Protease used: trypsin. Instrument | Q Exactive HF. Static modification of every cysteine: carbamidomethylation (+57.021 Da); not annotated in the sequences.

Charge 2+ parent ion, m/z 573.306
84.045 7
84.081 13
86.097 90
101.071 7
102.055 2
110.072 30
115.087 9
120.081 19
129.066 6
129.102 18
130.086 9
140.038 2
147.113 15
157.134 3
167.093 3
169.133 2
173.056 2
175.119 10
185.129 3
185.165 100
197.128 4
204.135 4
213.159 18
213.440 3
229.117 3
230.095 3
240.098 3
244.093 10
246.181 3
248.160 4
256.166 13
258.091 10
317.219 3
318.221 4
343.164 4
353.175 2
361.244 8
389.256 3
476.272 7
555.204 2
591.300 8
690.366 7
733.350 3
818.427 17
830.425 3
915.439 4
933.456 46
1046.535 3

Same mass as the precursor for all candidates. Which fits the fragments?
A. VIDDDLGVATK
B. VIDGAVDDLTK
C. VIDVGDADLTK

Answer: B
Matches among the b and y ions: 6 for A, 10 for B and 8 for C.

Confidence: confident
Fragment ions:
mz,ion
84.081,immonium K-NH3
86.097,immonium L/I
101.071,GA-CO internal
129.066,GA internal
129.102,y1-H2O
130.086,y1-NH3
147.113,y1
173.056,DG internal
185.165,a2
213.159,b2
229.117,ID internal
244.093,DGA internal
248.160,y2
343.164,DGAV internal
361.244,y3
476.272,y4
591.300,y5
690.366,y6
818.427,y8
915.439,y9-H2O
933.456,y9
1046.535,y10